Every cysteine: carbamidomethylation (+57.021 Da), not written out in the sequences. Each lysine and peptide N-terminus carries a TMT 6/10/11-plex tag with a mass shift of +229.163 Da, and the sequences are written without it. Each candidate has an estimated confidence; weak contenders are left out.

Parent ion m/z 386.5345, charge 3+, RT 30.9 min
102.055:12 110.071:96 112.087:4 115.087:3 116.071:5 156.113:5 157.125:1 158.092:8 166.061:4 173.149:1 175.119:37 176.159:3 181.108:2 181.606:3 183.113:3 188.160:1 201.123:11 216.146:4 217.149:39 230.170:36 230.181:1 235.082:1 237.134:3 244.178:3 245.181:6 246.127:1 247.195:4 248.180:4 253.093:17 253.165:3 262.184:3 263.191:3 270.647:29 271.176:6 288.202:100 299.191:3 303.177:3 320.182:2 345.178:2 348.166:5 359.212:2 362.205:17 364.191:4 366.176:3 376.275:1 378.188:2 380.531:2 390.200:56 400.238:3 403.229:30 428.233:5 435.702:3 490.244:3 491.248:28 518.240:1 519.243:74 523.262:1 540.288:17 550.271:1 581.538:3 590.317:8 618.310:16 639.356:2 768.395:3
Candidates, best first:
- CEVHDLR, probability 99%
Monoisotopic mass: 1156.5862 Da
Share of listed intensity explained: 81%
Bond coverage: 6 of 6
Source protein: Kinesin-like protein KIF15 (Kif15, Q6P9L6)
Location: 798-804
Organism: Mus musculus
Residues the ladder does not order: none
Ions assigned: 175.119 = y(1), 288.202 = y(2), 403.229 = y(3), 540.288 = y(4), 270.647 = y(4)++, 639.356 = y(5), 320.182 = y(5)++, 768.395 = y(6), 390.200 = b(1), 519.243 = b(2), 618.310 = b(3), 378.188 = b(4)++, 435.702 = b(5)++, 158.092 = y(1)-NH3, 271.176 = y(2)-NH3, 523.262 = y(4)-NH3, 362.205 = a(1), 491.248 = a(2), 590.317 = a(3), 380.531 = parent-H2O+++, 237.134 = int(VH), 253.093 = int(HD), 348.166 = int(EVH-H2O), 366.176 = int(EVH), 102.055 = imm E, 110.071 = imm H, 112.087 = imm R-NH3, 230.170 = tag ion

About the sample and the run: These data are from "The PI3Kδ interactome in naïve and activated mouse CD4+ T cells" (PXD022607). Organism(s): Mus musculus. Experimental condition: material: CD4+ T cell blasts; extract: streptavidin affinity purification; mixed: p110δ-AviTag vs control pull-down, unstimulated vs TCR-stimulated. Protease used: trypsin. Spectra were recorded on Q Exactive Plus using HCD fragmentation.